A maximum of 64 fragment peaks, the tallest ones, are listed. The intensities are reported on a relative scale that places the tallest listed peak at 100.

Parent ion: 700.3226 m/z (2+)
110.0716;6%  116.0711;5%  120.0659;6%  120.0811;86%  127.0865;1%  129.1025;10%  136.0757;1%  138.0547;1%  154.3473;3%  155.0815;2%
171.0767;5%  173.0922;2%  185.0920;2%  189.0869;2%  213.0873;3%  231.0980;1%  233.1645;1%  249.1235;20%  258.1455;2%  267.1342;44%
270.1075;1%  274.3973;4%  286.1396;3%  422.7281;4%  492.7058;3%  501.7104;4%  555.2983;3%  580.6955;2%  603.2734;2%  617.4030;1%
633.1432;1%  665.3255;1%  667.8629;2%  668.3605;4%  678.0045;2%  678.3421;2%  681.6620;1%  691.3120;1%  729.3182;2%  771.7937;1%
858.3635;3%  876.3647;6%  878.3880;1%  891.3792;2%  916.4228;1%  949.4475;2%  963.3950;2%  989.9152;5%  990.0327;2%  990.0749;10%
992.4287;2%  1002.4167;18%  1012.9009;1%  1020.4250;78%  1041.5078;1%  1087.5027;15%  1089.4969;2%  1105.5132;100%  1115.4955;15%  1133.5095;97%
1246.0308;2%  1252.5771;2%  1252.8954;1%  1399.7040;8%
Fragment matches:
120.0659  y1
267.1342  y2
231.0980  b2
603.2734  b5
876.3647  b8
963.3950  b9
1020.4250  b10
1133.5095  b11
249.1235  y2-H2O
1252.5771  y12-H2O
213.0873  b2-H2O
729.3182  b7-H2O
858.3635  b8-H2O
1002.4167  b10-H2O
501.7104  b10-H2O²⁺
1115.4955  b11-H2O
992.4287  a10
1105.5132  a11
691.3120  prec-H2O²⁺
258.1455  internal-SGI
120.0811  imm F
Best match: ETESRGSESGIFT
Probability: 99%
PTMs: none
Elemental formula: C57H90N16O25
Error: +3.1 ppm
Explained intensity: 79%
Cleavages seen: 7 of 12
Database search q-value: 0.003
Protein match: Fibrinogen alpha chain (FGA, P02671)
Protein's organism: Homo sapiens

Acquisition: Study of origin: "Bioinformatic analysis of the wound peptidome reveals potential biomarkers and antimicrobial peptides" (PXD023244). Sample organism: Homo sapiens. Wound fluid mixed with 8 M urea plus RapiGest, 30 kDa cut-off filtration, filtrate peptides analysed by C18 nanoLC-MS/MS on Orbitrap Fusion or Q Exactive HF-X, top-20 data-dependent acquisition, label free. Conditions of this sample: material: wound fluid; method: Q Exactive HF-X, label free, data-dependent acquisition. The peptides were measured without protease digestion.